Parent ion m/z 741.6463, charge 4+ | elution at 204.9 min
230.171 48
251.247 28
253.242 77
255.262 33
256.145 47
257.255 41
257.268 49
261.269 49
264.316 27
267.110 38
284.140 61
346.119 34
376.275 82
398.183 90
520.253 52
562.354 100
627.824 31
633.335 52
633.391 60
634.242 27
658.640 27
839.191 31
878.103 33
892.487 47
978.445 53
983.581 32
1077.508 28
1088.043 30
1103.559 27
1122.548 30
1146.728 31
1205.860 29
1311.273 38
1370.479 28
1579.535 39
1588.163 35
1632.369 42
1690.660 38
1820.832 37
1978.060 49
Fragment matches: y1 = 376.275, y2 = 562.354, y3 = 633.391, y5 = 892.487, b2 = 267.110, b5 = 520.253, b6 = 633.335, b9 = 978.445, internal C[Carbamidomethyl]GQ = 346.119, internal PWN = 398.183, tag ion = 230.171
What it could be:
#1 HEPVGIC[Carbamidomethyl]GQIIPWNFPLLMQAWK[TMT6plex] [90%]
Modified residues: carbamidomethylation on C7 and a TMT 6/10/11-plex tag on K23
Precursor mass error: +0.3 ppm
Share of listed intensity explained: 38%
Cleavages seen: 8 of 22
Protein: aldehyde dehydrogenase (NAD(+)) (MGAL_10B044664, A0A8B6CHV9)
Protein's organism: Mytilus galloprovincialis
Neutral mass: 2962.556 Da
Order taken from the database: H1-E2, P3-G5, C7-Q9, I10-L18, M19-Q20

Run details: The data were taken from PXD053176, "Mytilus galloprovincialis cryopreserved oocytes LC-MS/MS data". Organism of origin: Mytilus galloprovincialis. The study tests how two cryoprotectants, dimethyl sulfoxide and ethylene glycol, affect Mediterranean mussel oocytes, either alone with flash freezing or followed by monitored slow freezing, against seawater controls. Oocytes from four females were split into five treatments. The 20 samples were TMT-labelled and pooled, so each run holds a mix of conditions. Recorded for this sample: material: oocytes; multiplexed conditions: seawater control, DMSO 1.5 M, ethylene glycol 1.5 M, each cryoprotectant with flash freezing or monitored slow freezing; fraction: 8. Cleaved with trypsin. The measurements were made on LTQ Orbitrap Elite.